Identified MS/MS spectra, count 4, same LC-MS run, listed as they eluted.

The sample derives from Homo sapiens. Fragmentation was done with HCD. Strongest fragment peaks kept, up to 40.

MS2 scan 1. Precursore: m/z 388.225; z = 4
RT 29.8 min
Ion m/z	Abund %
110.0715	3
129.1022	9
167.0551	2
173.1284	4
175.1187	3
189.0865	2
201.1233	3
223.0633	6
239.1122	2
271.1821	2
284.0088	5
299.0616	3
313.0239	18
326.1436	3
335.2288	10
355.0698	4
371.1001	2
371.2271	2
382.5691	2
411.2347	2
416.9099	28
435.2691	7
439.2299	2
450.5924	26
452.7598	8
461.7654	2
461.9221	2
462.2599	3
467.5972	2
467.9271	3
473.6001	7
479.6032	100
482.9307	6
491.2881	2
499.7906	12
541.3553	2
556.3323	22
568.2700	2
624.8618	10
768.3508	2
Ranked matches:
1) LSTHLEAEKPLRR (99%)
Fragment ions:
- 479.6032: y12^3
- 416.9099: y10^3
- 450.5924: y11^3
- 556.3323: y9^2
- 499.7906: y8^2
- 624.8618: y10^2
- 335.2288: y5^2
- 435.2691: y7^2
- 173.1284: a2
- 110.0715: imm H
- 326.1436: internal-STH
- 201.1233: b2
- 175.1187: y1
- 439.2299: b4
- 239.1122: internal-TH
- 271.1821: y4^2
- 371.2271: y9^3
- 541.3553: y4
- 189.0865: internal-ST
- 411.2347: a4

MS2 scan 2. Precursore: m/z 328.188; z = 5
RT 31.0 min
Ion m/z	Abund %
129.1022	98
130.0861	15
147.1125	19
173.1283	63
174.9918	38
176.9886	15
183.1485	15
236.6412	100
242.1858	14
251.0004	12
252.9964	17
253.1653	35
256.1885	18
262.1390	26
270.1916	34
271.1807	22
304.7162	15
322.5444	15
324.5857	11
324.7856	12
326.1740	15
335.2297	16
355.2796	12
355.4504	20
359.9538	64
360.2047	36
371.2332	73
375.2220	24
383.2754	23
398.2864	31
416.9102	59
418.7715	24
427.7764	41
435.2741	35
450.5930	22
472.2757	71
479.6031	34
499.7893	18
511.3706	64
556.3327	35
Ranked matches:
1) SLSTHLEAEKPLRR (99%)
Fragment ions:
- 173.1283: a2
- 416.9102: y10^3
- 556.3327: y9^2
- 435.2741: y7^2
- 479.6031: y12^3
- 450.5930: y11^3
- 271.1807: y4^2
- 499.7893: y8^2
- 335.2297: y5^2
- 324.7856: precursor-NH3^5
- 324.5857: precursor-H2O^5

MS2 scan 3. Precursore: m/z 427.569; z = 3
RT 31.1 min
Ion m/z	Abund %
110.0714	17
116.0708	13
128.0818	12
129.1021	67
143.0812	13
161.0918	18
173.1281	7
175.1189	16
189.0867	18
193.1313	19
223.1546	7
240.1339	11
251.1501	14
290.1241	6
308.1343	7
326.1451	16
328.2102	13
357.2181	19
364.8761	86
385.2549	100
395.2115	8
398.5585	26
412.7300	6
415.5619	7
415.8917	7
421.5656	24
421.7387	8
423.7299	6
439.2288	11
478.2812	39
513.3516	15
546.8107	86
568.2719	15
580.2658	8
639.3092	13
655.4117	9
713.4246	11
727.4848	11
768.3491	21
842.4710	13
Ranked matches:
1) STHLEAEKPLR (99%)
Fragment ions:
- 385.2549: y3
- 546.8107: y9^2
- 364.8761: y9^3
- 478.2812: y8^2
- 398.5585: y10^3
- 421.5656: precursor-H2O^3
- 768.3491: b7
- 193.1313: y3^2
- 357.2181: y6^2
- 189.0867: b2
- 161.0918: a2
- 110.0714: imm H
- 326.1451: b3
- 175.1189: y1
- 568.2719: b5
- 513.3516: y4
- 251.1501: internal-HL
- 639.3092: b6
- 842.4710: y7
- 713.4246: y6
- 439.2288: b4
- 421.7387: y7^2
- 308.1343: b3-H2O
- 223.1546: internal-HL-CO
- 412.7300: y7-H2O^2

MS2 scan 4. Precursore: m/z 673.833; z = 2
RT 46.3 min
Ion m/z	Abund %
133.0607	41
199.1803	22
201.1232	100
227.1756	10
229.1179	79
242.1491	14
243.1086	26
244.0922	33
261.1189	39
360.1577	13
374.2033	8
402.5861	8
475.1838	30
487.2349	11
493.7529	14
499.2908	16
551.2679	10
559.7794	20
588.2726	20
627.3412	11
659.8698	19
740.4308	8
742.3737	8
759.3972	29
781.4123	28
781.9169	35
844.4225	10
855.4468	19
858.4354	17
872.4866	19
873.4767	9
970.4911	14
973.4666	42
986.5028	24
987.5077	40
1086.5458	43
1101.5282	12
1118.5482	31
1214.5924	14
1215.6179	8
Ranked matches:
1) DIMDLKQELQN (99%)
Fragment ions:
- 201.1232: a2
- 229.1179: b2
- 1086.5458: b9
- 973.4666: b8
- 133.0607: y1
- 987.5077: y8
- 261.1189: y2
- 244.0922: y2-NH3
- 1118.5482: y9
- 475.1838: b4
- 759.3972: y6
- 243.1086: y2-H2O
- 559.7794: y9^2
- 588.2726: b5
- 872.4866: y7
- 855.4468: y7-NH3
- 242.1491: internal-LQ
- 970.4911: y8-NH3
- 360.1577: b3
- 1101.5282: y9-NH3
- 487.2349: b8^2
- 551.2679: y9-NH3^2
- 844.4225: b7
- 374.2033: y3
- 742.3737: y6-NH3